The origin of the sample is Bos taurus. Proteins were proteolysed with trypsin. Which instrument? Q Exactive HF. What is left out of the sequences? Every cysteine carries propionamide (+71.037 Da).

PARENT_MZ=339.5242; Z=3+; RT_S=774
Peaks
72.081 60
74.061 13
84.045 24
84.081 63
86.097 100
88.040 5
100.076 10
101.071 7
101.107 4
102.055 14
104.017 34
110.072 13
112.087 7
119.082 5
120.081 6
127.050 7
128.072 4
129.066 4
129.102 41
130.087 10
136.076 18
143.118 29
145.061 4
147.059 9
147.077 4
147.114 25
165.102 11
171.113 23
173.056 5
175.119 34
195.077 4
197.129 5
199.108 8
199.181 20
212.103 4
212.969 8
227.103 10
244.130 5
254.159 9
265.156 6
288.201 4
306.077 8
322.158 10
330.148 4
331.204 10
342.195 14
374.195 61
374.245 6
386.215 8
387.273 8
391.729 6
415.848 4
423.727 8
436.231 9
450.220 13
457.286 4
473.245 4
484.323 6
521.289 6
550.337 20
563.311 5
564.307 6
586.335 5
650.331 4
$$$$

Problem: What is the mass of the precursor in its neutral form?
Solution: Mass (neutral) 1015.551 Da, computed as (m/z − 1.00728) × 3.

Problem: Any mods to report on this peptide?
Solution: Yep: oxidation on M6.

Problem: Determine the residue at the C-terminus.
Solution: R, arginine.

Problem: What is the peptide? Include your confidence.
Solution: AVVPEM[Oxidation]AKR
Estimated probability: 98%

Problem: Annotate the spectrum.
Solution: imm(V) at 72.08, imm(E-H2O) at 84.05, imm(K-NH3) at 84.08, imm(K) at 101.11, imm(E) at 102.06, imm(R-NH3) at 112.09, a2 at 143.12, b2 at 171.11, y1 at 175.12, y6-CH4SO^2 at 342.20, y6^2 at 374.20, y3 at 374.25, y7-CH4SO^2 at 391.73, y7^2 at 423.73, y4-CH4SO at 457.29, y4 at 521.29, y5-CH4SO at 586.34, y5 at 650.33

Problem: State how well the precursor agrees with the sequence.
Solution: theoretical_mz=339.5234; error=+2.3 ppm.

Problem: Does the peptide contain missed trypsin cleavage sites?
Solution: 1: after K8.

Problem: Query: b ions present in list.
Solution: b2.

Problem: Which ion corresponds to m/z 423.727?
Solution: The identity of the m/z 423.727 peak is y7^2: the last 7 residues (VPEMAKR), charge 2+.